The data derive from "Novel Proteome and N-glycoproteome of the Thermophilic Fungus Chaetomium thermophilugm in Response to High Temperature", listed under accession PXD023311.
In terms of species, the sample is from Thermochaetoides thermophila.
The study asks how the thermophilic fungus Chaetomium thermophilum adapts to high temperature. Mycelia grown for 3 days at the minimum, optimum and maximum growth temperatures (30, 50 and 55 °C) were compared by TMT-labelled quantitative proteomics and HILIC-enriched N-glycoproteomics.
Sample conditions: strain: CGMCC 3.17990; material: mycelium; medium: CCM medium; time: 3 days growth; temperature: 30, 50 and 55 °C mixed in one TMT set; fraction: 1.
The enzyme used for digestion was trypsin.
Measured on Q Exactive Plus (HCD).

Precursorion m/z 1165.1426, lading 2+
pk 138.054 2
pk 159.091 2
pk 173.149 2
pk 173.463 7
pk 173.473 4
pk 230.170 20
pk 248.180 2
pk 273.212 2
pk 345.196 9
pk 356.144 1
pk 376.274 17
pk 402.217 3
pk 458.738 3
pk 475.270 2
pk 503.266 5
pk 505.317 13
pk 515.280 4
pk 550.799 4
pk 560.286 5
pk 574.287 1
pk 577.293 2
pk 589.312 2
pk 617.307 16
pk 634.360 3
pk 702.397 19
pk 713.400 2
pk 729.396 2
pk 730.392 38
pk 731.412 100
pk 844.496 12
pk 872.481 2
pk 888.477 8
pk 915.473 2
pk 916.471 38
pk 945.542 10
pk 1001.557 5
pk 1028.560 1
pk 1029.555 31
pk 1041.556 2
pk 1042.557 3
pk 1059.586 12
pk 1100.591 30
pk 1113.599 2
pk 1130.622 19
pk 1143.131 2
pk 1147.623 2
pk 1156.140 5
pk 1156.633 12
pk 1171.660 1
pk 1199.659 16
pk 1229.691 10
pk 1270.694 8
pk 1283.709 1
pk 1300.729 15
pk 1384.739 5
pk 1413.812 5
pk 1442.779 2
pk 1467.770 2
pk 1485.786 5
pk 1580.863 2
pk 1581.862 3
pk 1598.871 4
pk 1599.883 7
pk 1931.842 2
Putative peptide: (tmt)-DGTGGIWIAVANTLPEEK(tmt)
Chance of being right: 99%
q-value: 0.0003
Protein match: UDP-galactopyranose mutase-like protein (CTHT_0002740, G0RZF1)
Location: 214-231
Organism: Chaetomium thermophilum
Neutral mass: 2328.271 Da
Peak annotations:
159.091 → imm. W
230.170 → tag ion
345.196 → b1
356.144 → PEE internal
376.274 → y1
402.217 → b2
475.270 → a3
503.266 → b3
505.317 → y2
560.286 → b4
589.312 → a5
617.307 → b5
634.360 → y3
702.397 → a6
713.400 → y4-H2O
730.392 → b6
731.412 → y4
844.496 → y5
888.477 → a7
916.471 → b7
945.542 → y6
1001.557 → a8
1029.555 → b8
1042.557 → y7-NH3
1059.586 → y7
1100.591 → b9
1113.599 → y8-NH3
1130.622 → y8
1156.140 → prec-H2O²⁺
1156.633 → prec-NH3²⁺
1171.660 → a10
1199.659 → b10
1229.691 → y9
1270.694 → b11
1283.709 → y10-NH3
1300.729 → y10
1384.739 → b12
1413.812 → y11
1467.770 → b13-H2O
1485.786 → b13
1580.863 → b14-H2O
1581.862 → b14-H2O 13C
1598.871 → b14
1599.883 → y12